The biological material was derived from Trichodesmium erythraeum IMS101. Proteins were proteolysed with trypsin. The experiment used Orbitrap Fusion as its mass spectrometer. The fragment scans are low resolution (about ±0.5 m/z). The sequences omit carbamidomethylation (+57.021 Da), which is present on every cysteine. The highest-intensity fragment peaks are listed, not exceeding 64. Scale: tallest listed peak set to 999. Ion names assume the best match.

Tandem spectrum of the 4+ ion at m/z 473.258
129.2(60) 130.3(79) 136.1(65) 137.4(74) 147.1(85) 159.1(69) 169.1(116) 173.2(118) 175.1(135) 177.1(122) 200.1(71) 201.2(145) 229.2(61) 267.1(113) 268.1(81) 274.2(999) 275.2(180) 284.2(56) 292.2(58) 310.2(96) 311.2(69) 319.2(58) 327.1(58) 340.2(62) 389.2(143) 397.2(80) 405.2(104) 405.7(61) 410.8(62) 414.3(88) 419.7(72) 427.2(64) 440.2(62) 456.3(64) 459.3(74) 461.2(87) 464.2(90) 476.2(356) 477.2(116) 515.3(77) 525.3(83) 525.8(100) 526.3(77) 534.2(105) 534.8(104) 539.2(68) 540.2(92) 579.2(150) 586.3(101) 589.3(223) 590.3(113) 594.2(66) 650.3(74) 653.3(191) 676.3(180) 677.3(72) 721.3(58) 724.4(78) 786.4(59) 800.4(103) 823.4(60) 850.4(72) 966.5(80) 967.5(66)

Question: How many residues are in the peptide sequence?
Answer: 16 amino acid residues.

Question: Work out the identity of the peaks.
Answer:
175.1: y1+ +R
274.2: y2+ +V
389.2: y3+ +D
476.2: y4+ +S
589.3: y5+ +L
676.3: y6+ +S
823.4: y7+ +F
414.3: b3+ +RKE
724.4: b6+ +PVN
966.5: b8+ +LE
534.2: b9++ +T
459.3: y4-NH3+
267.1: b2-H2O+
397.2: b3-NH3+
525.3: b9-H2O++
129.2: a1+
800.4: b14-NH3++ or b14-H2O++
477.2: y4+ 13C
590.3: y5+ 13C
677.3: y6+ 13C

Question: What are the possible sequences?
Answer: RKEPVNLETFSLSDVR, probability 0.99

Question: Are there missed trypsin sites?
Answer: 2 missed, following R1 and K2.

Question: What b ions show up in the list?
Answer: b3, b6, b8 and b9.

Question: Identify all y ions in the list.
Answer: y1, y2, y3, y4, y5, y6 and y7.